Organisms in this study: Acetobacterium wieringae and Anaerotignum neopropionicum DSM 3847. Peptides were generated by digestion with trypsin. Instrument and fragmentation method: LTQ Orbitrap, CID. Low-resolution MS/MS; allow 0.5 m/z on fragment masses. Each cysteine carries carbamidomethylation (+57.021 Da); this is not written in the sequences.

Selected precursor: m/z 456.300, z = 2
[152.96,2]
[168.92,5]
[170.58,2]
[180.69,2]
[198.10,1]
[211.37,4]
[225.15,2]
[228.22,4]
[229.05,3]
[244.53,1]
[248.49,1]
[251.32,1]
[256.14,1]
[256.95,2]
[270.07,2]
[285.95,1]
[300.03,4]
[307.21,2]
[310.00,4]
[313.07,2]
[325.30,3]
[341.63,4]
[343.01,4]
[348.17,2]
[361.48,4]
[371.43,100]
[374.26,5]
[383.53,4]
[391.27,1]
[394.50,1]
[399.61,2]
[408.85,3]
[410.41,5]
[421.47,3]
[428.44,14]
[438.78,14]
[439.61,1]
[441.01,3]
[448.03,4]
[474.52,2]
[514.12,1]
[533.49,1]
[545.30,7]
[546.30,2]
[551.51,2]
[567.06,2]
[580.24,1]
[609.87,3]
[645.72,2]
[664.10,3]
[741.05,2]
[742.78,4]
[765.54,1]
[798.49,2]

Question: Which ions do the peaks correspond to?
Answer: 371.43 (y7(2+)) | 545.30 (y5) | 546.30 (y5 M+1) | 798.49 (y8)

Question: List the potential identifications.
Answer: LGPVALLTK, 0.99

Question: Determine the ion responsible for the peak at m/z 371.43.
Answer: The m/z 371.43 peak is y7(2+), meaning the last 7 residues (PVALLTK), charge 2+.

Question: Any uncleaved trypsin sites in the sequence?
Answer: None present.